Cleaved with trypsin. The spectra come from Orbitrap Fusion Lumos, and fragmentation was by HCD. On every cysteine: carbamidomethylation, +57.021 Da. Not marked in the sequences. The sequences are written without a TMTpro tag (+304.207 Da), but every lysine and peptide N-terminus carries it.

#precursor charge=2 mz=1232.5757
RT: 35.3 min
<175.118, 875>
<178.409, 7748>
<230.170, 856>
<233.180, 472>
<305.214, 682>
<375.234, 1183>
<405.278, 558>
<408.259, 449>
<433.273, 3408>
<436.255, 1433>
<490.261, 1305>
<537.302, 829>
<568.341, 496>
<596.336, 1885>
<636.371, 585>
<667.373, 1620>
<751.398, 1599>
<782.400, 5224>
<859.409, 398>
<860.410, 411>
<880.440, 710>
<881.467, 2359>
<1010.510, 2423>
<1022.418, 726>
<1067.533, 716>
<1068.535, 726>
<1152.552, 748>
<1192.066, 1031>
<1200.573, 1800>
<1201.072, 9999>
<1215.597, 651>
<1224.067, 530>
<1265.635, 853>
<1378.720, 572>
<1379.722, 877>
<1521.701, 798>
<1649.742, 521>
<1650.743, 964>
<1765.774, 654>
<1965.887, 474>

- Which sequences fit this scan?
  {"MTVDESGQLISCSM[Oxidation]DDTVR": 0.99}

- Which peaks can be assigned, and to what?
  prec-CH4SO^2 1200.573, b4 751.398, b1 436.255, y4 490.261, y3 375.234, y15-CH4SO+i 1650.743, b10+i 1379.722, y1 175.118, b9 1265.635, b2 537.302, b8 1152.552, y9-CH4SO 1022.418, b5 880.440, intact tag 305.214, b3 636.371, b10 1378.720, y15-CH4SO 1649.742, a1 408.259

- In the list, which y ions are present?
  y1, y3 and y4.

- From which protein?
  WD repeat-containing protein 1 (WDR1, O75083), residues 371 to 389.

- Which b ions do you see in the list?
  b1, b2, b3, b4, b5, b8, b9 and b10.

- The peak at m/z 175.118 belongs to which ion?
  m/z 175.118 = y1; the last residue (R), charge 1+.